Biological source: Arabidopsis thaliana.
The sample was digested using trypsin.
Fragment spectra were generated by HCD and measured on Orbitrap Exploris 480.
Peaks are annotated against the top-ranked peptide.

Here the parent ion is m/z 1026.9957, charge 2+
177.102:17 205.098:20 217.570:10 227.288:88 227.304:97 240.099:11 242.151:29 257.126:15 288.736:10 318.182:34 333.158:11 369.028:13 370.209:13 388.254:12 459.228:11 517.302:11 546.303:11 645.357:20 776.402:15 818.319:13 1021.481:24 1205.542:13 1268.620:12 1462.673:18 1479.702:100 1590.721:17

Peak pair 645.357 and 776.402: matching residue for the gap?
A residue mass of 131.040, that of methionine (M), matches the observed gap of 131.045.

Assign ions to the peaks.
388.254 -> y3 +IQK, 517.302 -> y4 +E, 645.357 -> y5 +Q, 776.402 -> y6 +M, 1021.481 -> y8 +NM, 1479.702 -> y12, 205.098 -> b2 +GF, 318.182 -> b3 +L, 1462.673 -> y12-NH3, 1590.721 -> y13-NH3, 177.102 -> a2, 242.151 -> internal LQ, 257.126 -> internal QQ, 370.209 -> internal LQQ, 459.228 -> internal PDFV

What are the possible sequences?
{"GFLQQPDFVNMMQEIQK": "confident"}

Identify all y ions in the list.
y3, y4, y5, y6, y8 and y12.

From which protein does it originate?
Hsp70-Hsp90 organizing protein 1 (HOP1, Q9LNB6), residues 148 to 164 (shared; other genes: 1).

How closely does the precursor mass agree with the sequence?
The theoretical m/z is 1026.9977, which gives an error of -2.0 ppm.

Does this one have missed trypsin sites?
No site was missed.